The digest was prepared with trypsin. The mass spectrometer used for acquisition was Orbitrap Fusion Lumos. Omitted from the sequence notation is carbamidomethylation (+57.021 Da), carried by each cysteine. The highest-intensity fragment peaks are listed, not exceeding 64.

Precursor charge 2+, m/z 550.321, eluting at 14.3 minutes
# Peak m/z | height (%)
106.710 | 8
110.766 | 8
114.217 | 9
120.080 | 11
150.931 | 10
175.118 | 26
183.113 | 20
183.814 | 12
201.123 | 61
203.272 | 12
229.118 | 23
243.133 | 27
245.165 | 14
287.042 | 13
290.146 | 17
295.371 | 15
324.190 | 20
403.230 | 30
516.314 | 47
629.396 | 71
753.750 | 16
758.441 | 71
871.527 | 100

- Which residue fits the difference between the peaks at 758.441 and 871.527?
  A residue mass of 113.084, that of leucine or isoleucine (L/I), matches the observed gap of 113.086.

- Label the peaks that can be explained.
  175.118 is y1+ +R | 290.146 is y2+ +D | 403.230 is y3+ +L | 516.314 is y4+ +L | 629.396 is y5+ +L | 758.441 is y6+ +E | 871.527 is y7+ +L | 229.118 is b2+ +EV | 324.190 is b3-H2O+ | 201.123 is a2+ | 243.133 is internal LE

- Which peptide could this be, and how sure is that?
  EVLELLLDR (0.99)

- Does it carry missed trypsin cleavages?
  No missed sites.